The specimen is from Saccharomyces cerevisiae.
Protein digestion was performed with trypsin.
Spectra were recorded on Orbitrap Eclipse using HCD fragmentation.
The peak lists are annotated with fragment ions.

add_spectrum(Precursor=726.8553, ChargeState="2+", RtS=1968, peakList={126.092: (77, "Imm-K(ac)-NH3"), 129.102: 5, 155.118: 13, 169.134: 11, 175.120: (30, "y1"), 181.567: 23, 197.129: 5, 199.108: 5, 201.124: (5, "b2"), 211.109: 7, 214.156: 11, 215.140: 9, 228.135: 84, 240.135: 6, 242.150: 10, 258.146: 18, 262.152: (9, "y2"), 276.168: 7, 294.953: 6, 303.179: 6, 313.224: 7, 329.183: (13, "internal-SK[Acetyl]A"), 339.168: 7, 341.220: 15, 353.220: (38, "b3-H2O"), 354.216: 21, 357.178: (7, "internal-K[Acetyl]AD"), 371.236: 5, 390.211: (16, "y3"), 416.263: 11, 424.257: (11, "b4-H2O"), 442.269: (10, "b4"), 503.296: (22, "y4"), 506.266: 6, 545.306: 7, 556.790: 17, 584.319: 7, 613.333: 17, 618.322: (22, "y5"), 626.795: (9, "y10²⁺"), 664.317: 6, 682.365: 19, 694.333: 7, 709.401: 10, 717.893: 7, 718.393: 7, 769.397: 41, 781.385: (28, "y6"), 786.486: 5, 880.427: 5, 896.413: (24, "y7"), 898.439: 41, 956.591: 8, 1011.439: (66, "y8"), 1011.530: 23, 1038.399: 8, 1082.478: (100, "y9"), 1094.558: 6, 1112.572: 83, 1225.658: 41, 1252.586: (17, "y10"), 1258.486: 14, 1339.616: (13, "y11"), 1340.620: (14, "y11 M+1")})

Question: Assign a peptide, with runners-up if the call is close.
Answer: ISK[Acetyl]ADDYDIQSR (99%)

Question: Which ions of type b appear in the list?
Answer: b2 and b4.

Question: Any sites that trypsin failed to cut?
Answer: There are none.

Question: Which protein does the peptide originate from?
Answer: G2/mitotic-specific cyclin-1 (CLB1, P24868), residues 348 to 359 (not unique: other genes encoding it, 1).